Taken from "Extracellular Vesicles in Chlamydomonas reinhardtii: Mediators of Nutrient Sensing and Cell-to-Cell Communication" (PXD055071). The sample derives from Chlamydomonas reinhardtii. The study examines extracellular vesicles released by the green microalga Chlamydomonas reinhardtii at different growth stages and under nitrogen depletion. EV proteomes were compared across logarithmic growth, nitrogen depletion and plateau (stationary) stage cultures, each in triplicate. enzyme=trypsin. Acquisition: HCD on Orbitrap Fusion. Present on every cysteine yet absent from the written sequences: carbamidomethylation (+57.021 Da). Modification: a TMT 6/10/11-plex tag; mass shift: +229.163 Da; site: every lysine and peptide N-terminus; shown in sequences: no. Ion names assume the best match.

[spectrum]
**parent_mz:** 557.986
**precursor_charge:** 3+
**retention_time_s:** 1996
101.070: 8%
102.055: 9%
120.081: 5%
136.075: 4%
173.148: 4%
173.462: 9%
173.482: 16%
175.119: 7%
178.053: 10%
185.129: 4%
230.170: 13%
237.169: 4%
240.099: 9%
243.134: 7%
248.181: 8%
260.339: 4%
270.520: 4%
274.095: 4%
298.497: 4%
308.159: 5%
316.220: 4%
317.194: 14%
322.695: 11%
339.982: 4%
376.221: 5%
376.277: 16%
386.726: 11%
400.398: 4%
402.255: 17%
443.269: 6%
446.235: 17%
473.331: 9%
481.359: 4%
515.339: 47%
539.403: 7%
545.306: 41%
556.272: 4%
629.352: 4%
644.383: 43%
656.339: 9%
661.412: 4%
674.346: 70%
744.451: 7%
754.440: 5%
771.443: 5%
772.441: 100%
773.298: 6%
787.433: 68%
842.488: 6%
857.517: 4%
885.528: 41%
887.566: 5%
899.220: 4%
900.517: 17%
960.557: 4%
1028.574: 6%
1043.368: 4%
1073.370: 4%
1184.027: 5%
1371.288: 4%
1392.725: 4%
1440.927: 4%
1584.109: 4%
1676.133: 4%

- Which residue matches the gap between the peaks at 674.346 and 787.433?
  That is a gap of 113.087, so it matches leucine or isoleucine (L/I) (residue mass 113.084).

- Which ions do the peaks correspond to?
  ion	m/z
b5	772.441
y6	674.346
y7	787.433
b3	515.339
b4	644.383
b6	885.528
y5	545.306
b2	402.255
y4	446.235
y8	900.517
y3	317.194
cleaved tag	230.170
y6-H2O	656.339
E immonium	102.055
Q immonium	101.070
a5	744.451
y1	175.119
internal IE	243.134
y9	1028.574
internal AI	185.129

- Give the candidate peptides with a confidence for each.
    TAIEQLLEVEAAR | firm